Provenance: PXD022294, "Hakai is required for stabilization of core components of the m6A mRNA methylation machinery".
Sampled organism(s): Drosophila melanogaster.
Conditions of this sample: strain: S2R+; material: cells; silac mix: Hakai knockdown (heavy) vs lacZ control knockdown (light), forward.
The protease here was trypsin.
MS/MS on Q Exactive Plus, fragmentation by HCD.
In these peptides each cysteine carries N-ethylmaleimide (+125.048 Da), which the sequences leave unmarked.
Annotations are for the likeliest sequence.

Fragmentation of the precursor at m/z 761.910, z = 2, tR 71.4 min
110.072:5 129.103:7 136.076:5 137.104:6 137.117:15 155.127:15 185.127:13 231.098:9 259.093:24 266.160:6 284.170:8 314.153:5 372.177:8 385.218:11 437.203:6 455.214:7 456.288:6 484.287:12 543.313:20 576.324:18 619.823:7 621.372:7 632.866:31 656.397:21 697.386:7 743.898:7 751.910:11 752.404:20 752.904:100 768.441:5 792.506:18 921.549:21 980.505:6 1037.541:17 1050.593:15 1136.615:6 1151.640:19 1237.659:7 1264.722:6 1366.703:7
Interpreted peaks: 185.127: y1, 543.313: y5, 656.397: y6, 792.506: y7, 921.549: y8, 1050.593: y9, 1151.640: y10, 576.324: y10++, 1264.722: y11, 632.866: y11++, 697.386: y12++, 259.093: b2, 372.177: b3, 980.505: b8, 455.214: b4-H2O, 231.098: a2, 752.904: p-H2O++, 266.160: EK(+8) internal
Likeliest peptide: EELTEEK(+8)LSSALR(+10)
Reliability: 0.99
Next best: none in contention
Modified residues: a heavy SILAC label on K7 and a heavy SILAC label on R13
Bond coverage: 9 of 12
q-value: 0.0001
Observed mass: 1521.805 Da
Residues the ladder does not order: S9-L12